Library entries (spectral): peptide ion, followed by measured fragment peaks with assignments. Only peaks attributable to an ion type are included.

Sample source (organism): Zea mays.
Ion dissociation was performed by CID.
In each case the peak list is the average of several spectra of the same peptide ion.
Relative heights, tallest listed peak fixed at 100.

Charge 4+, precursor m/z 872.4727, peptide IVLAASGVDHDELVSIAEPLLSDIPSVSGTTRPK
326.238 18 b3
355.228 9 VLAA internal
397.275 13 b4
468.310 9 b5
515.280 24 y10²⁺
556.641 13 y16³⁺
604.292 18 b12²⁺
659.373 12 y6
660.833 19 b13²⁺
672.850 12 y13²⁺
710.368 14 b14²⁺
729.391 16 y14²⁺
744.878 32 b15-H2O²⁺
746.404 29 y7
753.881 17 b15²⁺
801.421 11 b16-H2O²⁺
834.458 100 y16²⁺
889.974 11 y17-H2O²⁺
898.978 24 y17²⁺
932.502 12 y9
934.497 44 y18²⁺
991.037 12 y19²⁺
1029.555 99 y10
1030.854 13 y30³⁺
1034.554 25 y20²⁺
1054.535 15 y31³⁺
1092.229 29 y32³⁺
1142.638 12 y11
1344.697 13 y13
Posterior probability: 99%

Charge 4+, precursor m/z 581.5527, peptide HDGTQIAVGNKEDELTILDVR
274.182 36 y2
389.210 25 y3
502.291 92 y4
539.215 100 b5
615.375 87 y5
652.300 72 b6
683.314 23 b13²⁺
716.419 84 y6
723.330 56 b7
747.836 52 b14²⁺
751.387 17 y13²⁺
751.887 24 y13²⁺ 13C
800.923 38 y14²⁺
822.403 40 b8
829.503 12 y7
836.440 34 y15²⁺
1073.567 18 y9
Posterior probability: 99%

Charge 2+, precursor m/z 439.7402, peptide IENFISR
215.137 5 a2
245.121 5 y2-NH3
262.146 5 y2
357.171 4 b3
522.295 18 y4
618.326 4 y5-H2O
619.312 13 y5-NH3
636.336 100 y5
747.364 9 y6-H2O
748.351 23 y6-NH3
765.377 90 y6
Posterior probability: 99%

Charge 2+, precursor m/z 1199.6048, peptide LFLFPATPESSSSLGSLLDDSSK
261.155 15 b2
374.237 59 b3
493.309 34 a4
521.304 66 b4
551.222 16 y5
618.356 11 b5
664.305 16 y6
689.391 22 b6
762.441 9 a7
772.428 16 b7-H2O
777.386 11 y7
790.439 87 b7
921.440 20 y9
939.440 100 y19²⁺
1012.973 42 y20²⁺
1069.515 16 y21²⁺
1190.584 14 b11
1608.747 12 y16
Posterior probability: 99%

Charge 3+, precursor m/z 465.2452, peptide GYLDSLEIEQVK
330.161 8 SLE internal
371.190 19 IEQ internal
374.228 26 y3
445.184 21 DSLE internal
485.260 38 y4-H2O
486.253 21 y4-NH3
503.276 62 y4
536.230 23 b5
616.353 100 y5
631.299 9 b6-H2O
727.392 80 y6-H2O
728.385 14 y6-NH3
745.401 94 y6
945.506 38 y8
Posterior probability: 99%